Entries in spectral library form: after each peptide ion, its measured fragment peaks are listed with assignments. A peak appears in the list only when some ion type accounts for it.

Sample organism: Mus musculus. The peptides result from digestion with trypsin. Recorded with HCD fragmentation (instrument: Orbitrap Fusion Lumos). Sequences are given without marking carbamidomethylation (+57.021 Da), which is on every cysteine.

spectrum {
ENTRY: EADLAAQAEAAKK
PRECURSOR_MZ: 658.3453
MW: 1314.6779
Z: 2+
129.1022: 24 <y1-H2O>, 130.0862: 5 <y1-NH3>, 147.1129: 17 <y1>,
173.0922: 12 <a2>, 183.0764: 14 <b2-H2O>, 185.1284: 5 <internal-LA>,
200.1385: 5 <internal-AK>, 201.0875: 16 <b2>, 201.1231: 10 <internal-DL-CO>,
229.1177: 7 <internal-DL>, 271.1403: 6 <internal-AAQ>, 272.1242: 5 <internal-AEA>,
275.2073: 12 <y2>, 298.1031: 36 <b3-H2O>, 300.1557: 10 <internal-ADL>,
316.1133: 49 <b3>, 342.1765: 4 <internal-AAQA>, 343.1607: 5 <internal-AEAA>,
346.2448: 8 <y3>, 371.1932: 8 <internal-ADLA>, 401.2007: 13 <a4>,
411.1867: 24 <b4-H2O>, 417.2816: 18 <y4>, 429.1954: 12 <b4>,
444.2490: 6 <y9++>, 472.2384: 7 <a5>, 482.2237: 18 <b5-H2O>,
500.2336: 11 <b5>, 500.7930: 8 <y10++>, 546.3228: 10 <y5>,
553.2648: 6 <b6-H2O>, 558.3077: 10 <y11++>, 617.3600: 25 <y6>,
649.3431: 43 <precursor-H2O++>, 649.8417: 43 <precursor-H2O++ isotope>, 727.4031: 6 <y7-H2O>,
728.3925: 15 <y7-NH3>, 745.4217: 31 <y7>, 816.4566: 100 <y8>,
887.4940: 95 <y9>, 1000.5790: 16 <y10>, 1115.6062: 20 <y11>
}
Match probability: 0.99